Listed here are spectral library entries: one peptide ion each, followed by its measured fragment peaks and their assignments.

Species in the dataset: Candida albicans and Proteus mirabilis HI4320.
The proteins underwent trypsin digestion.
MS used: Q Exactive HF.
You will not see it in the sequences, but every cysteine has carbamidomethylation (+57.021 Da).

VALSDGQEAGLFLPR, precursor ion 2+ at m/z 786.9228
120.0810	73	imm F
129.1016	20	?
136.0762	48	?
143.1178	61	a2
171.1125	100	b2
173.1290	25	internal LS-CO
175.1190	77	y1
183.1490	22	?
201.1237	25	internal LS
203.7562	22	?
216.6561	40	?
255.1087	26	?
255.1448	37	y2-NH3
272.1728	91	y2
302.8224	60	?
385.2555	24	y3
532.3213	41	y4
577.4537	18	?
615.2716	51	?
702.4279	43	y6
743.3260	18	?
759.3569	48	?
769.3420	23	?
773.4646	74	y7
902.5099	71	y8
1087.5889	51	y10
1088.5820	61	?
1202.6036	27	y11
1289.6425	77	y12
1403.7313	24	?
ID confidence: 99%